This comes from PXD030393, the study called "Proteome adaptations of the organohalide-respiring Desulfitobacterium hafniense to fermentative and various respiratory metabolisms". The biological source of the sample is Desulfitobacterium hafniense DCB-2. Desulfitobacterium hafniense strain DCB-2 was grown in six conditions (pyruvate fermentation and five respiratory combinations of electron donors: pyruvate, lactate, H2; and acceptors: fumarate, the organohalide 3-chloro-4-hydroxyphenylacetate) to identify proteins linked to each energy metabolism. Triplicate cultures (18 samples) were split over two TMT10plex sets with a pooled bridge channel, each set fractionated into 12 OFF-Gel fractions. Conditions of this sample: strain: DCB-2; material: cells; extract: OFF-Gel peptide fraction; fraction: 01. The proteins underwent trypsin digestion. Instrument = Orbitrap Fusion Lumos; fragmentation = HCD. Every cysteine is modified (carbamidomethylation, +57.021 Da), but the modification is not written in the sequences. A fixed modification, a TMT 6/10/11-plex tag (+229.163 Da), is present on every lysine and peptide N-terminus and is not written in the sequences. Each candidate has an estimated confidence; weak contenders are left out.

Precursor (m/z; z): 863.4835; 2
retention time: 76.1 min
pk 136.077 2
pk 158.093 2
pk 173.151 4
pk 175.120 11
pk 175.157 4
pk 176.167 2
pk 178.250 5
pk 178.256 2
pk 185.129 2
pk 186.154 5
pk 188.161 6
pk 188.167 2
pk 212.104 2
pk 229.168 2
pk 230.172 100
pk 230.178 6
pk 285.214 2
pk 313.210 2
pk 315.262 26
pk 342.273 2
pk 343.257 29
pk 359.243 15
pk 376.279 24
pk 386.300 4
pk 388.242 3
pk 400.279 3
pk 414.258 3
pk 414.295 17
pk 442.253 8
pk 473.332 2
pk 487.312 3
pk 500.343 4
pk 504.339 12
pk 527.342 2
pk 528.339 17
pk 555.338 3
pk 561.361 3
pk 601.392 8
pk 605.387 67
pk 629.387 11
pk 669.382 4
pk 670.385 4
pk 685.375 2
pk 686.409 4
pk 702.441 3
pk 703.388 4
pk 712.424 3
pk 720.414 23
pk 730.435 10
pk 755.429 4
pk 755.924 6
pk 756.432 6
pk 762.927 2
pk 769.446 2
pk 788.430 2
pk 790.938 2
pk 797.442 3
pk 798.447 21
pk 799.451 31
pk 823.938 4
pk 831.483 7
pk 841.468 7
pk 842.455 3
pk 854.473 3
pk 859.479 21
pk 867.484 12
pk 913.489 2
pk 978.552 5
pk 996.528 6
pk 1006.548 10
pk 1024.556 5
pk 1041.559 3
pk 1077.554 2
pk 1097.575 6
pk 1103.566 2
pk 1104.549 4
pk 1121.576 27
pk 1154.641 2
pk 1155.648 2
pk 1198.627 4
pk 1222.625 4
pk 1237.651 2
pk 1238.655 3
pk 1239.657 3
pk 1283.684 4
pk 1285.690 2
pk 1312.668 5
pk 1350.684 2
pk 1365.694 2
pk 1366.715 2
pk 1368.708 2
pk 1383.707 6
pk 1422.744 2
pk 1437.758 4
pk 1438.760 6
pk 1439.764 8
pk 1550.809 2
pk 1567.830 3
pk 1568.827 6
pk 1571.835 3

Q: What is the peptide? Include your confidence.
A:
#1 IANTTEFN[+0.9840]TQK (secure)

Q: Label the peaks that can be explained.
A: intact tag = 230.172, y3 = 605.387, b1 = 343.257, b8 = 1121.576, a1 = 315.262, y1 = 376.279, y4 = 720.414, b6 = 859.479, b3 = 528.339, b2 = 414.295, y5 = 867.484, y2 = 504.339, b4 = 629.387, b5 = 730.435, b7 = 1006.548, a4 = 601.392, b6-H2O = 841.468, a6 = 831.483, y7 = 1097.575, y10 = 1383.707, y6 = 996.528, a7 = 978.552, y9 = 1312.668, y8 = 1198.627, y4-NH3 = 703.388, b8-NH3 = 1104.549, a3 = 500.343, a2 = 386.300, b9 = 1222.625, b5-H2O = 712.424, p-H2O²⁺ = 854.473, a5 = 702.441, y2-NH3 = 487.312, b6-NH3 = 842.455, b10 = 1350.684, b8-H2O = 1103.566, y10-H2O = 1365.694